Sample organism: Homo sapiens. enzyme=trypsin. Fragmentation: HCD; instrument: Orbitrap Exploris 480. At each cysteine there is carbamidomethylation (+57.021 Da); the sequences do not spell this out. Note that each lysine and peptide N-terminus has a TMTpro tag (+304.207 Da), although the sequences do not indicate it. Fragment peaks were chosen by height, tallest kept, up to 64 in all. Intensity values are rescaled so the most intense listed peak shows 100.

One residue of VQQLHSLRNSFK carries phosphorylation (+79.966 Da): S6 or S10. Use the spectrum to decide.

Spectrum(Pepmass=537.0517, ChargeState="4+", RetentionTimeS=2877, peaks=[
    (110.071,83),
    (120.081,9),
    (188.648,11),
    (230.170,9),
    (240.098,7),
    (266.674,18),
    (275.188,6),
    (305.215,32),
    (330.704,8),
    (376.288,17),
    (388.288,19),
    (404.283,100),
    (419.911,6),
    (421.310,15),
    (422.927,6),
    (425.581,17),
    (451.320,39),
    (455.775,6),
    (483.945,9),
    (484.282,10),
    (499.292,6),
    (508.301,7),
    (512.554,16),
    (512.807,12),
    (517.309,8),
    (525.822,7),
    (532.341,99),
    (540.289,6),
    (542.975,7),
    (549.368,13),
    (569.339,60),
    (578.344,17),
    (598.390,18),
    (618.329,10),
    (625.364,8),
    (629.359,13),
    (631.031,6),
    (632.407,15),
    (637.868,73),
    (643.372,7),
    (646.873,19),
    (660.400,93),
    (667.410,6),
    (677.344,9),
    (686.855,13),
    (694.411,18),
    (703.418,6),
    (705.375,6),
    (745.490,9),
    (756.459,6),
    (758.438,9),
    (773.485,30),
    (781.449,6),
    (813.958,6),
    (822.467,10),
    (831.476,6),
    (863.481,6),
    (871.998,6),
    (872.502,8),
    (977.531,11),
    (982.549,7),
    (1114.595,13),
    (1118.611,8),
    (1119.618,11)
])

The site is S10: VQQLHSLRNS(ph)FK. Localization to S10 is in line with b8³⁺ at 422.927 and b6²⁺ at 499.292; localization to S6 is not.

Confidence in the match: 99%
Fragment matches:
451.320  y1
598.390  y2
618.329  y7²⁺
686.855  y8²⁺
404.283  b1
532.341  b2
660.400  b3
773.485  b4
455.775  b5²⁺
499.292  b6²⁺
422.927  b8³⁺
667.410  y3-H3PO4
781.449  y4-H3PO4
525.822  y6-H3PO4²⁺
569.339  y7-H3PO4²⁺
637.868  y8-H3PO4²⁺
694.411  y9-H3PO4²⁺
758.438  y10-H3PO4²⁺
822.467  y11-H3PO4²⁺
643.372  b3-NH3
756.459  b4-NH3
376.288  a1
632.407  a3
745.490  a4
512.554  precursor-H3PO4⁴⁺
110.071  Imm-H
120.081  Imm-F
305.215  cleaved tag
512.807  precursor-H3PO4⁴⁺ iso1